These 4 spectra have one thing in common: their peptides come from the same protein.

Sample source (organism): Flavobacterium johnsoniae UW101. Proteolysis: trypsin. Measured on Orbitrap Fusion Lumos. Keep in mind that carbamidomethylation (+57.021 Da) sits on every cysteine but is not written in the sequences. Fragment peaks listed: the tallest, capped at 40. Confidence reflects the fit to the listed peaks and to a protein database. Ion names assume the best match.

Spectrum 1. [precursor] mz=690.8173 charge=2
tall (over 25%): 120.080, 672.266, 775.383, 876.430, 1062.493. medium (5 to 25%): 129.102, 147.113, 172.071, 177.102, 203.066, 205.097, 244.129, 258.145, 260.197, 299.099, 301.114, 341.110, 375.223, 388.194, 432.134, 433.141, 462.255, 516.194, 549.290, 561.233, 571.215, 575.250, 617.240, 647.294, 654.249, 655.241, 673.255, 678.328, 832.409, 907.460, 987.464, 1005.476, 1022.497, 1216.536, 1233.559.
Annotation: y1 147.113, y2 260.197, y3 375.223, y4 462.255, y5 549.290, y6 678.328, y7 775.383, y7^2 388.194, y8 876.430, y9 1005.476, y10 1062.493, y12 1233.559, b2 205.097, y1-H2O 129.102, y9-H2O 987.464, y12-NH3 1216.536, a2 177.102, internal GN 172.071, internal SD 203.066, internal NGE 301.114, internal PESSD 516.194, immonium F 120.080
Top candidate: FGNGETPESSDLK
Confidence: confident
Lower-ranked matches: none

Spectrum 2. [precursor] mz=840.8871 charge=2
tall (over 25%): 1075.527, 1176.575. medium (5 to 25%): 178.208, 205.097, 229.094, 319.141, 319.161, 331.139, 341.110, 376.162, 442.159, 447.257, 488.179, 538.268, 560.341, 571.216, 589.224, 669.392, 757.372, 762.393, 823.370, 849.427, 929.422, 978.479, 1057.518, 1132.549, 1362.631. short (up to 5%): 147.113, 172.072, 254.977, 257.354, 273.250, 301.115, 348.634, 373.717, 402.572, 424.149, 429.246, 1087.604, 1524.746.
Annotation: y1 147.113, y3 319.161, y4 447.257, y5 560.341, y7 762.393, y8 849.427, y9 978.479, y10 1075.527, y10^2 538.268, y11 1176.575, b2 205.097, b3 319.141, b4 376.162, y4-H2O 429.246, y10-H2O 1057.518, b5-NH3 488.179, b6-NH3 589.224, internal GN 172.072, internal GNG 229.094, internal NGE 301.115
Top candidate: FGNGETPESSDLKGDK
Confidence: confident
Lower-ranked matches: none

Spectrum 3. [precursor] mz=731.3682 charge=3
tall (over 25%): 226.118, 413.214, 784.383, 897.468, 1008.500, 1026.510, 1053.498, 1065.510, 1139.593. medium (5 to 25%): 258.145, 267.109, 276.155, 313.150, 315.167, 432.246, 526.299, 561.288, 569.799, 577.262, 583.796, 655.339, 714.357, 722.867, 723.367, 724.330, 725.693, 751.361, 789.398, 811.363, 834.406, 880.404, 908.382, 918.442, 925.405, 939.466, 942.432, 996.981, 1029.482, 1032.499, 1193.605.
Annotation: y2 276.155, y3 413.214, y4 526.299, y5 655.339, y6 784.383, y7 897.468, y8 1026.510, y9 1139.593, y15^2 939.466, y16^2 996.981, y17^2 1032.499, b3 315.167, b5 577.262, b6 724.330, b7 811.363, b8 925.405, b9 1053.498, b10^2 583.796, y2-H2O 258.145, y8-H2O 1008.500, b8-NH3 908.382, prec-NH3^3 725.693, internal HE 267.109
Top candidate: KADFDFSNKIEIEELHEK
Confidence: confident
Lower-ranked matches: none

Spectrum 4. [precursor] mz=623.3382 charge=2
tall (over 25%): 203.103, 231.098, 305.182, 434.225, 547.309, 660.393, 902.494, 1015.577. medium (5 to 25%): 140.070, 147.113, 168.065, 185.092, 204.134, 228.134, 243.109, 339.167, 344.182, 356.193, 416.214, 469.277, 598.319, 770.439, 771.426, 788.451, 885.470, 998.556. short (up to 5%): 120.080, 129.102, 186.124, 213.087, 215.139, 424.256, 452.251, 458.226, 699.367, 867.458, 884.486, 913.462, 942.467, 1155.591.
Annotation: y1 147.113, y2 204.134, y3 305.182, y4 434.225, y5 547.309, y6 660.393, y7 788.451, y8 902.494, y9 1015.577, b2 231.098, b3 344.182, b4 458.226, b6 699.367, y1-H2O 129.102, y2-H2O 186.124, y4-H2O 416.214, y7-H2O 770.439, y7-NH3 771.426, y8-H2O 884.486, y8-NH3 885.470, y9-NH3 998.556, b2-H2O 213.087, a2 203.103, internal IN 228.134, internal NQ 243.109, internal INQ 356.193, internal INQL 469.277
Top candidate: TEINQLIETGK
Confidence: confident
Lower-ranked matches: none

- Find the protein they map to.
  Arginine--tRNA ligase (argS, A5FND6).

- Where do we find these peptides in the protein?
  FGNGETPESSDLK (177-189), FGNGETPESSDLKGDK (177-192), TEINQLIETGK (207-217), KADFDFSNKIEIEELHEK (490-507).

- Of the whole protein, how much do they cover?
  Of 592 residues, they cover 45 (8%).